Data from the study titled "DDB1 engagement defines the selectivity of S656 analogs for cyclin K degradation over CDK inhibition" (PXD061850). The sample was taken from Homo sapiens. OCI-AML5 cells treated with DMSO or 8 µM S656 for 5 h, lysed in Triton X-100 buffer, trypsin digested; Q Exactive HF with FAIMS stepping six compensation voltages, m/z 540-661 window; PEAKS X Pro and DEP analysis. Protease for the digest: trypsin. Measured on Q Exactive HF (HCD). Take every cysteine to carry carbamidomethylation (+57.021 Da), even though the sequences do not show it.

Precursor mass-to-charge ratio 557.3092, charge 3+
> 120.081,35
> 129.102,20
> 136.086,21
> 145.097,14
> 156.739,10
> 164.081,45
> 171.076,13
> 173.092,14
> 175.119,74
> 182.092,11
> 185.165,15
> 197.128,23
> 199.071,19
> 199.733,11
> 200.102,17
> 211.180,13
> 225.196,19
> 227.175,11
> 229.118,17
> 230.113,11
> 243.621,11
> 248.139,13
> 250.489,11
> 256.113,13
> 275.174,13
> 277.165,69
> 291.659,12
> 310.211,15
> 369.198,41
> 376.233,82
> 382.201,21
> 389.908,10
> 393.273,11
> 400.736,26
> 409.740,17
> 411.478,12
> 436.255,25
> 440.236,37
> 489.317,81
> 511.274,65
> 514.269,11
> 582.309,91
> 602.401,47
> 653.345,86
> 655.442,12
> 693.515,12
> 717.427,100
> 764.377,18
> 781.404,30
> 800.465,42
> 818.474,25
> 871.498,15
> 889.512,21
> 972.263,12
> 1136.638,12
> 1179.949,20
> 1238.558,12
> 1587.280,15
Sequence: [+26.0157]-HLVLLDTAQAAAAGHR [0.80]
Peak labels: 175.119 [y1]; 369.198 [y3]; 440.236 [y4]; 511.274 [y5]; 582.309 [y6]; 291.659 [y6^2]; 653.345 [y7]; 781.404 [y8]; 164.081 [b1]; 277.165 [b2]; 376.233 [b3]; 489.317 [b4]; 602.401 [b5]; 717.427 [b6]; 818.474 [b7]; 409.740 [b7^2]; 889.512 [b8]; 764.377 [y8-17]; 800.465 [b7-18]; 400.736 [b7-18^2]; 871.498 [b8-18]; 436.255 [b8-18^2]; 136.086 [a1]; 145.097 [int TA-28]; 173.092 [int TA]; 200.102 [int AQ]; 227.175 [int LL]; 229.118 [int LD]